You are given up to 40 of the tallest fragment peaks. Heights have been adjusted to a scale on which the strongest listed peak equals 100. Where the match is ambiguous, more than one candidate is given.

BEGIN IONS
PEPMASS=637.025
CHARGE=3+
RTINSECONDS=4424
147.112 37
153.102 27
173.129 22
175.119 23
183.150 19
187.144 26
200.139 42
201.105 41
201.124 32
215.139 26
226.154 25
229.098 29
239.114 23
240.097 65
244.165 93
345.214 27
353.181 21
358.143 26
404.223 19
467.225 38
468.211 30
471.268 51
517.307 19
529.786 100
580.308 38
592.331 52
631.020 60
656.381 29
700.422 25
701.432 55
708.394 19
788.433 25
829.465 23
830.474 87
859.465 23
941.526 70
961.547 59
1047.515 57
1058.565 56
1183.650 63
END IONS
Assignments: 147.11: y1 | 173.13: internal-SL-CO | 187.14: internal-LT-CO | 201.12: internal-SL | 215.14: internal-LT | 226.15: y2-H2O | 239.11: b2-H2O | 240.10: b2-NH3 | 244.17: y2 | 345.21: y3 | 353.18: b3-NH3 | 467.23: b4-H2O | 468.21: b4-NH3 | 580.31: b5-H2O | 592.33: y11 2+ | 631.02: prec-H2O 3+ | 656.38: y12 2+ | 700.42: y6 | 829.47: y7 | 1183.65: y11
Peptide call: QQLDIKPGSLEEILTPK - 90%
Molecular formula: C85H145N21O28
Explained intensity: 47%
Bond coverage: 7 of 16
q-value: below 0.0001
Measured neutral mass: 1908.053 Da

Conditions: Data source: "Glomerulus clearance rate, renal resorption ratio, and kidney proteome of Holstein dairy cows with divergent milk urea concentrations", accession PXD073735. Species of origin: Bos taurus. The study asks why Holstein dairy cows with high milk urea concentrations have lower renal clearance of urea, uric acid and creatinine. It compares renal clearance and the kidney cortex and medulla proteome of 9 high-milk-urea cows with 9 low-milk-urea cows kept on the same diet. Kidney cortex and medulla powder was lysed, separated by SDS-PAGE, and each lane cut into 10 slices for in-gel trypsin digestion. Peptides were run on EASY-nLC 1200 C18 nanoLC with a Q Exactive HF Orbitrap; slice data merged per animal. The enzyme used for digestion was trypsin. Acquisition was done on Q Exactive HF.